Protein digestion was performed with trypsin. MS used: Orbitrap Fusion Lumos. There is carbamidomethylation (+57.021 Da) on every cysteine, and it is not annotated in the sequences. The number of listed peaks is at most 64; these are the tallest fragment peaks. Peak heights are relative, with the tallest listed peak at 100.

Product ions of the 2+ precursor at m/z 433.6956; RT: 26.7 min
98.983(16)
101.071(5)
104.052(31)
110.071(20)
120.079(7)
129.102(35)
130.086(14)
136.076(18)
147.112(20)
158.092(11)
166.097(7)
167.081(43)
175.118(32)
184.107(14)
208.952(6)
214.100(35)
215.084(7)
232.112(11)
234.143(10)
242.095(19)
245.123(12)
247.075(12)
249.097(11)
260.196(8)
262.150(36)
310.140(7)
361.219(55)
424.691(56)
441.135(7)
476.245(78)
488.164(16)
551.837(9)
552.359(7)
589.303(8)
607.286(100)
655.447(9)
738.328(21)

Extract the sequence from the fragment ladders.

Precursor m/z 433.6956 at 2+ works out to 865.377 Da neutral mass.

Beginning at water plus a proton (19.018), read the y ions from the C-terminus:
y1 175.118: +156.100 = R
y2 262.150: +87.032 = S
y3 361.219: +99.069 = V
y4 476.245: +115.026 = D
y5 607.286: +131.041 = M
y6 738.328: +131.042 = M
Delta (MH+ - last y): 128.06 = Q

Answer: the peptide is QMMDVSR, with calculated mass 865.379 Da.

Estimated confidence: very high, 99%
Identified fragments:
| m/z | ion |
|---|---|
| 175.12 | y1 |
| 262.15 | y2 |
| 361.22 | y3 |
| 476.25 | y4 |
| 607.29 | y5 |
| 738.33 | y6 |
| 158.09 | y1-NH3 |
| 245.12 | y2-NH3 |
| 242.10 | b2-H2O |
| 488.16 | b4-H2O |
| 101.07 | a1 |
| 232.11 | a2 |
| 424.69 | p-H2O++ |
| 247.08 | int. MD |
| 104.05 | immonium M |